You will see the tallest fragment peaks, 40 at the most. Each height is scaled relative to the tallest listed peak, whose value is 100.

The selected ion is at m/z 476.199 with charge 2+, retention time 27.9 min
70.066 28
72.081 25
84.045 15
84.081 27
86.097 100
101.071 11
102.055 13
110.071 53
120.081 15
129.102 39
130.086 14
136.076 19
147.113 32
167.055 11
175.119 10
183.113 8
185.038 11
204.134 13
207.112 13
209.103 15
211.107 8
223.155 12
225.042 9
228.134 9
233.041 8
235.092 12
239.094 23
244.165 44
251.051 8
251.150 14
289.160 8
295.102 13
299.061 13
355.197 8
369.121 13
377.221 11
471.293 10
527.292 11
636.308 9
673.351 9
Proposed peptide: EC[+45.9877]SDVQPK [very high, 98%]
PTMs: methylthio (MMTS) blocking on C2 | Molecular formula: C37H62N10O15S2 | Calculated mass: 950.3838 Da | Organism: Homo sapiens | Observed mass: 950.383 Da
Annotated peaks: immonium P 70.066 | immonium V 72.081 | immonium E-H2O 84.045 | immonium K-NH3 84.081 | immonium Q 101.071 | a1 102.055 | y1-H2O 129.102 | y1-NH3 130.086 | y1 147.113 | y2 244.165 | a2 251.051 | y3-NH3 355.197 | y4 471.293 | y6 673.351

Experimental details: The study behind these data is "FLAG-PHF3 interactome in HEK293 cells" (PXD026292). Species sampled: Homo sapiens. Sample conditions: strain: HEK293T; material: cells (anti-FLAG immunoprecipitate); time: 48 h after transfection. The digest was prepared with trypsin. How were the spectra acquired? On Q Exactive, using HCD.